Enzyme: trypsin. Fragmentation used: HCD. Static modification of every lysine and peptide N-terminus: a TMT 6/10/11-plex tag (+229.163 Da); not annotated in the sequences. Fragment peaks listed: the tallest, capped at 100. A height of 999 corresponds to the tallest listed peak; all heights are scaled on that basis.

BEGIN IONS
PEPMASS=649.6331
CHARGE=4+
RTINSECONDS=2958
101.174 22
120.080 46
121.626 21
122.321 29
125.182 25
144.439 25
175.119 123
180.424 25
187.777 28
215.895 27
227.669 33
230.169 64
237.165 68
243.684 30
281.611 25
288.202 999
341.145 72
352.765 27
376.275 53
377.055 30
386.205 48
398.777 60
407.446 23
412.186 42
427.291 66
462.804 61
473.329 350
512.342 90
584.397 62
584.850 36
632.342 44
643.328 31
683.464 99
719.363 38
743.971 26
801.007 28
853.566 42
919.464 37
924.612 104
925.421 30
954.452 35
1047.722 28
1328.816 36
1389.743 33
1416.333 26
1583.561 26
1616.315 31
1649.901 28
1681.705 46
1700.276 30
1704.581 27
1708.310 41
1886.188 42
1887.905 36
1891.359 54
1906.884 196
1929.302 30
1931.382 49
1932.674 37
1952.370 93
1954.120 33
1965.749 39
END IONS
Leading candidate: IIQVIGAVVDVEFPQDAVPK
Match confidence: 90%
Elemental formula: C115[13C]8H201N25[15N]2O33; Precursor error: -2.2 ppm; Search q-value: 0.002; Measured neutral mass: 2594.503 Da; Order not fixed by the main ion series: I1-Q3, I5-G6, V8-V18
Fragment ions: 120.080 immonium F, 230.169 cleaved tag, 237.165 y2^2, 341.145 int. PQD, 376.275 y1, 473.329 y2, 584.397 b3, 683.464 b4, 853.566 b6, 924.612 b7